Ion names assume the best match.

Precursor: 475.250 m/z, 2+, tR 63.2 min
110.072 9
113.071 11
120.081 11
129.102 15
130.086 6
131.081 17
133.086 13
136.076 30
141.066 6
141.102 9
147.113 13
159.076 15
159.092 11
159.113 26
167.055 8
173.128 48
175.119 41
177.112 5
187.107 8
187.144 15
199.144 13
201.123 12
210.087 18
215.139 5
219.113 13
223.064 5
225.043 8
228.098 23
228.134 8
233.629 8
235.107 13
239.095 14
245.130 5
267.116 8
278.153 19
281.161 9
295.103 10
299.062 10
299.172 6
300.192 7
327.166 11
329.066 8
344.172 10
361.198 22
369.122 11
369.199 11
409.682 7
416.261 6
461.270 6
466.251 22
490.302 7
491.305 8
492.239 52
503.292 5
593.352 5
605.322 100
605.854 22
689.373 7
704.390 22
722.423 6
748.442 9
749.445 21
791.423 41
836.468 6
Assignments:
175.119 → y1
361.198 → y2
492.239 → y3
605.322 → y4
704.390 → y5
791.423 → y6
159.076 → b2
344.172 → y2-NH3
141.066 → b2-H2O
228.098 → b3-H2O
327.166 → b4-H2O
131.081 → a2
159.113 → int(SV-CO)
187.107 → int(SV)
245.130 → int(IM)
300.192 → int(SVI)
159.092 → imm. W
Rank 1: GTSVIMWR (very high)
PTMs: none; Formula: C42H68N12O11S; Calculated mass: 948.4851 Da; Explained intensity: 44%; Bond coverage: 6 of 7; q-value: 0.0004; Species: Phaffia rhodozyma; Order not fixed by the main ion series: G1-T2

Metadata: Sample source (organism): Phaffia rhodozyma. Proteins were cut into peptides with trypsin. Acquired on Q Exactive HF-X with HCD.